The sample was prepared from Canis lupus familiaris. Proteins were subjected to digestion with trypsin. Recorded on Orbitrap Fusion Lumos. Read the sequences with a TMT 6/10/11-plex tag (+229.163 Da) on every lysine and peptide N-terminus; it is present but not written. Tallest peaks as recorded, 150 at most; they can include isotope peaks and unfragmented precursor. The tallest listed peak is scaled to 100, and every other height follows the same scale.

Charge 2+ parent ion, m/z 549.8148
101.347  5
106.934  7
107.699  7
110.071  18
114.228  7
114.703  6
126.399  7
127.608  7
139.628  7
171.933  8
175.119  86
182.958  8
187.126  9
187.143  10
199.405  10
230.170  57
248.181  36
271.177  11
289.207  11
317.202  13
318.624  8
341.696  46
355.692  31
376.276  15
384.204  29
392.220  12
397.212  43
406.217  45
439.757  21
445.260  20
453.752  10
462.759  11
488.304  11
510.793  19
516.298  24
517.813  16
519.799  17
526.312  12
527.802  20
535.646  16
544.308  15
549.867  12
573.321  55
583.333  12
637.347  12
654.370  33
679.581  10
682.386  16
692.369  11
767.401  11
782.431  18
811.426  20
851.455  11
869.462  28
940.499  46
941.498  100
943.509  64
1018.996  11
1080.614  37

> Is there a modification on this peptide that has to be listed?
No, none to report.

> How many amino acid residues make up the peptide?
8 residues.

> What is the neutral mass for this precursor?
First m/z − 1.00728, then × 2: 1097.615 Da.

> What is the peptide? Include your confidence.
#1 SQAGHTLR | 0.99

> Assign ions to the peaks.
imm. H	110.071
y1	175.119
cleaved tag	230.170
y2-NH3	271.177
a1	289.207
b1	317.202
b5++	355.692
b6-H2O++	397.212
b6++	406.217
b2	445.260
b7-H2O++	453.752
b7++	462.759
a3	488.304
b3	516.298
y4	526.312
b4	573.321
y5	583.333
y6-NH3	637.347
y6	654.370
b5-H2O	692.369
y7	782.431
b6	811.426

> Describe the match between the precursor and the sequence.
The calculated m/z equals 549.8145; accordingly, the error equals +0.5 ppm.

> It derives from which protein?
Plakophilin-2 (PKP2, A0A8C0PIH0), residues 233 to 240 (other genes whose proteins hold it: 2).